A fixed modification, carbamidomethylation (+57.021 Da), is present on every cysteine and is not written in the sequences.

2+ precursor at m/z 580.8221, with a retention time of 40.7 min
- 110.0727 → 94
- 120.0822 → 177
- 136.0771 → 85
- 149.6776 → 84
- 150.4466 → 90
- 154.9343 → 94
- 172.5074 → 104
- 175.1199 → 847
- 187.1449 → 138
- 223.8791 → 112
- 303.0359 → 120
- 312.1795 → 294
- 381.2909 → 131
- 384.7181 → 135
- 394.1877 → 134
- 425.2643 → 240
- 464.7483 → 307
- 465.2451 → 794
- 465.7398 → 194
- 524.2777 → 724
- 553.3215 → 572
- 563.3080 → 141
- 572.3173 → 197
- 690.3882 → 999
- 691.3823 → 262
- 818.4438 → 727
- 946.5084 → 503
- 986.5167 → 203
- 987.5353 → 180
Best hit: ITQQHQIHR (confidence 0.99)
Mods: none; Molecular formula: C49H81N19O14; Monoisotopic mass: 1159.6210 Da; Precursor mass error: +7.4 ppm; Matched intensity: 72%; Cleavages seen: 8 of 8
Labelled peaks: 690.3882 is y5, 175.1199 is y1, 465.2451 is y7-NH3(2+), 818.4438 is y6, 524.2777 is y8(2+), 553.3215 is y4, 946.5084 is y7, 312.1795 is y2, 425.2643 is y3, 986.5167 is b8, 187.1449 is a2, 394.1877 is int. QQH, 110.0727 is Imm-H

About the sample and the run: The sample was taken from Homo sapiens. MS2 fragmentation method: HCD.